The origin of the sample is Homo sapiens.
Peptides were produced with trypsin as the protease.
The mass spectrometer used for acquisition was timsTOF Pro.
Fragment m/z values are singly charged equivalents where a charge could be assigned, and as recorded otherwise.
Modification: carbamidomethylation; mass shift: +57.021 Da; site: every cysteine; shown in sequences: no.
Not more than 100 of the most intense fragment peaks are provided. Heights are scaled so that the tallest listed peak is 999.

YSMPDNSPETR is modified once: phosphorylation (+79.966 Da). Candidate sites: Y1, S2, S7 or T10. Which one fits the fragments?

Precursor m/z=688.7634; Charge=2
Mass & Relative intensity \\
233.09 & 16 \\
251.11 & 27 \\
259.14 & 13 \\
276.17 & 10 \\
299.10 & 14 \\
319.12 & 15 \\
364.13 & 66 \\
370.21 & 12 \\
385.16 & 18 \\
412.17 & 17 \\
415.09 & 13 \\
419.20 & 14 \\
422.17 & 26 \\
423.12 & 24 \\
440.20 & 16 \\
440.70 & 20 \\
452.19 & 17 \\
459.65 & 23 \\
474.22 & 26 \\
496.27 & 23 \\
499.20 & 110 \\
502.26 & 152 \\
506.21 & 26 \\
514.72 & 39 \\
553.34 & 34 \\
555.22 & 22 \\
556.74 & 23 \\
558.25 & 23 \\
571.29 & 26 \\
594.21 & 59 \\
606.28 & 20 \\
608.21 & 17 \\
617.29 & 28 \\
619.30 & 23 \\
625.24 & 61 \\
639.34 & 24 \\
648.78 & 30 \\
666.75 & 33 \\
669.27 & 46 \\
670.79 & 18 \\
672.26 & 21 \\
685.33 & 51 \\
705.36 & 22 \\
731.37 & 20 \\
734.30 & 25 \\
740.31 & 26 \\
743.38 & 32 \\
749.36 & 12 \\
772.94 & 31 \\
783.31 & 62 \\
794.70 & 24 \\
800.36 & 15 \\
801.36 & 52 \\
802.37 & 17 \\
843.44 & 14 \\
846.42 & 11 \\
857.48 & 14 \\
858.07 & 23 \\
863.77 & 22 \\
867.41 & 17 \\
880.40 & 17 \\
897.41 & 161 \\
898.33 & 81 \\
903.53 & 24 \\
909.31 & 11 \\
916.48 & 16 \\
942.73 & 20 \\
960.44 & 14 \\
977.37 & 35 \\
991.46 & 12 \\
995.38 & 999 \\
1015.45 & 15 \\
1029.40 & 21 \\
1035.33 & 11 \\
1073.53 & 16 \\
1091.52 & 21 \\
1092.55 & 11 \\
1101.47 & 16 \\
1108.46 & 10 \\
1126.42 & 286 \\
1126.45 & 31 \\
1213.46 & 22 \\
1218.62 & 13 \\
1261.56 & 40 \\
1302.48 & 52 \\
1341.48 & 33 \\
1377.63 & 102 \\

Placement on S7 fits y2 at 276.17 and y4 at 502.26; placement on T10 does not. Evidence: y7 at 898.33, y8 at 995.38 and y9 at 1126.42. Fits S7. Does not fit S2. Take y7 at 898.33, y8 at 995.38 and y9 at 1126.42: this evidence fits S7 and not Y1. So it is S7: YSMPDNS(ph)PETR.

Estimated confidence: secure
Identified fragments: b2-H2O at 233.09, b2 at 251.11, y2-NH3 at 259.14, y2 at 276.17, b3-H2O at 364.13, y4 at 502.26, y9-H3PO4++ at 514.72, y10-H3PO4++ at 558.25, y5-H3PO4 at 571.29, y5 at 669.27, y6-H3PO4 at 685.33, y6 at 783.31, y7-H3PO4 at 800.36, y8-H3PO4 at 897.41, y7 at 898.33, y8-H2O at 977.37, y8 at 995.38, y9 at 1126.42, y10 at 1213.46